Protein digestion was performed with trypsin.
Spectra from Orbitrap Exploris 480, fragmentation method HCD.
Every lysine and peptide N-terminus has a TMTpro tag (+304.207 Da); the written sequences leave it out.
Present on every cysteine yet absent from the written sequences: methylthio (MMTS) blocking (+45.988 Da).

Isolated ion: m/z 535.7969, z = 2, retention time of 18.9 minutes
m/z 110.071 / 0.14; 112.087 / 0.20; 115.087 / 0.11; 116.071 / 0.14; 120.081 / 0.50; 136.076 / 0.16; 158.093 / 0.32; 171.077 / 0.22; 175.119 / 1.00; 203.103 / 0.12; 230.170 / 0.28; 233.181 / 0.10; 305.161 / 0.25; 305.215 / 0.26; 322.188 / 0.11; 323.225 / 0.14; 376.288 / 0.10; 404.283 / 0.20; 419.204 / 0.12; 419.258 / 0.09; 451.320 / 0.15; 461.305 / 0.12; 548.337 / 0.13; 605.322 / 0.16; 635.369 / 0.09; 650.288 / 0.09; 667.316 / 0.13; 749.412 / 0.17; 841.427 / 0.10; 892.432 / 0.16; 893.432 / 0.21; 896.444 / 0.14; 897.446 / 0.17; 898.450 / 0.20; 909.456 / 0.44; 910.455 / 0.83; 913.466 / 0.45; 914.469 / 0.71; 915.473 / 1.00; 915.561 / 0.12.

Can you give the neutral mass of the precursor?
Subtract 1.00728 from the m/z and multiply the result by 2: 1069.579 Da.

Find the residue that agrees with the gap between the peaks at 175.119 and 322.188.
It works out to 147.069, which fits phenylalanine (F) (residue mass 147.068).

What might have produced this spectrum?
VGSSNFR
Certainty: 99%

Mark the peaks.
imm R-NH3 at 112.087 | imm F at 120.081 | y1-NH3 at 158.093 | y1 at 175.119 | y2-NH3 at 305.161 | whole tag at 305.215 | y2 at 322.188 | a1 at 376.288 | b1 at 404.283 | y3-NH3 at 419.204 | b2 at 461.305 | b3 at 548.337 | b4 at 635.369 | y6-NH3 at 650.288 | y6 at 667.316 | b5 at 749.412

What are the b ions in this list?
b1, b2, b3, b4 and b5.

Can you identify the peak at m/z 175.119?
m/z 175.119 is y1: the last residue (R), charge 1+.

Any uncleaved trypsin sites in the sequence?
No.

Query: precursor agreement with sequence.
With a calculated m/z of 535.7993, the error comes to -4.5 ppm.